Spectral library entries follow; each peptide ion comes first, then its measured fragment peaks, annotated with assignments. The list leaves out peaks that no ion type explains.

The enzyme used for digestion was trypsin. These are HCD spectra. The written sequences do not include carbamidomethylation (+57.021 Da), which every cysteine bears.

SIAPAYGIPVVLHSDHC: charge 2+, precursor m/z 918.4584
110.072, 14 immonium H
136.075, 10 immonium Y
173.129, 14 a2
201.124, 14 b2
240.135, 9 APA internal
332.160, 17 PAY internal
389.182, 25 PAYG internal
502.269, 14 PAYGI internal
518.172, 8 y4
655.228, 13 y5
768.320, 14 y6
782.886, 12 y14^2
1063.500, 100 y9
1233.612, 15 y11
1396.668, 7 y12
1397.674, 9 y12+i
1564.736, 9 y14
Conf.: near certain

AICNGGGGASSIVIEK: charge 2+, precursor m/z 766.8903
129.102, 18 y1-18
130.086, 10 y1-17
133.043, 100 immonium C(cam)
147.113, 34 y1
157.133, 74 a2
185.128, 30 b2
258.144, 30 y2-18
275.080, 41 CN internal
276.155, 40 y2
332.102, 17 CNG internal
345.158, 31 b3
389.239, 52 y3
488.306, 45 y4
499.196, 9 b5-17
601.390, 10 y5
665.822, 15 y14-18^2
666.316, 23 y14-17^2
674.826, 11 y14^2
675.325, 12 y14^2+i
688.421, 13 y6
775.459, 36 y7
846.484, 15 y8
903.512, 36 y9
960.536, 43 y10
1017.555, 47 y11
1074.577, 75 y12
1144.544, 20 b13
1171.589, 10 y13-17
1188.620, 45 y13
1331.612, 12 y14-17
1348.651, 18 y14
Conf.: near certain

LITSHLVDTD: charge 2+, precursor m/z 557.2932
110.072, 18 immonium H
134.045, 19 y1
199.181, 100 a2
217.081, 24 y2-18
227.176, 23 b2
235.092, 21 y2
308.135, 8 TSH-18 internal
326.146, 30 TSH internal
332.112, 7 y3-18
338.183, 6 SHL internal
439.230, 38 ITSH internal
465.247, 8 HLVD internal
524.321, 7 a5
534.309, 6 b5-18
552.317, 16 b5
665.401, 15 b6
699.327, 8 y6
764.464, 7 b7
869.404, 11 y8-18
879.490, 14 b8
887.411, 22 y8
Conf.: near certain

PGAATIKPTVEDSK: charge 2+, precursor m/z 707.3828
129.102, 40 y1-18
130.086, 12 y1-17
147.113, 27 y1
155.081, 26 b2
198.124, 6 a3
216.135, 9 y2-18
226.118, 48 b3
234.145, 71 y2
269.160, 16 a4
297.155, 44 b4
349.172, 16 y3
380.192, 42 b5-18
398.203, 26 b5
478.212, 12 y4
483.294, 7 a6
493.276, 29 b6-18
511.288, 14 b6
542.246, 11 PTVED internal
594.825, 11 y11^2
630.344, 10 y12^2
639.384, 24 b7
658.857, 23 y13^2
698.377, 36 prec-18^2
757.376, 17 y7-18
775.383, 100 y7
885.459, 8 y8-18
903.477, 55 y8
936.543, 7 b10
1016.558, 27 y9
1117.609, 33 y10
1180.619, 27 b12
1188.644, 14 y11
1316.699, 6 y13
Conf.: near certain